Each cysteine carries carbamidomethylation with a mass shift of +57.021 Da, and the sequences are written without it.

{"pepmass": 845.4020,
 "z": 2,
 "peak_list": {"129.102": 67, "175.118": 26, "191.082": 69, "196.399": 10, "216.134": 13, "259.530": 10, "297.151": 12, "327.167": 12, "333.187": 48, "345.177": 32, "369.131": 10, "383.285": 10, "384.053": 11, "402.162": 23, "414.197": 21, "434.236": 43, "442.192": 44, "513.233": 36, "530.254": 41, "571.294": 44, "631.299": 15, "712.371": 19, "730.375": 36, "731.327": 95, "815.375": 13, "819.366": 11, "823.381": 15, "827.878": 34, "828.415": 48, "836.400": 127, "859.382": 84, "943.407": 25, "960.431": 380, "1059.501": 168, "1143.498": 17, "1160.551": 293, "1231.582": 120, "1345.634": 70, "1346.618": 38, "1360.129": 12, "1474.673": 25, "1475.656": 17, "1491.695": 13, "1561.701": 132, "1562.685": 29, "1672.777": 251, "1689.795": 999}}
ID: KSENATVTQCHTGTR [very high]
Modifications: only the fixed ones
Chemical formula: C66H112N24O26S
Monoisotopic mass: 1688.7900 Da
Organism: Streptomyces rimosus
Residues whose order the peaks leave open: G13-T14
Fragment matches: 1689.795 precursor, 960.431 y8, 1160.551 y10, 1059.501 y9, 1561.701 y14, 836.400 precursor-H2O++, 1231.582 y11, 731.327 y6, 859.382 y7, 1345.634 y12, 333.187 y3, 571.294 y5, 442.192 b4-NH3, 434.236 y4, 530.254 b5, 513.233 b5-NH3, 730.375 b7, 345.177 b3, 175.118 y1, 1474.673 y13, 943.407 y8-NH3, 402.162 internal SENA, 712.371 b7-H2O, 631.299 b6, 216.134 b2, 327.167 b3-H2O

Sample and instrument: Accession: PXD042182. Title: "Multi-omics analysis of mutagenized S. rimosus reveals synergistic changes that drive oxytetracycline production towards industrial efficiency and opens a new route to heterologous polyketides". Organism: Streptomyces rimosus subsp. rimosus. Peptides were generated by digestion with trypsin. Acquisition was done on Q Exactive HF. Fragments with a clear isotope pattern were recalculated as singly charged ions.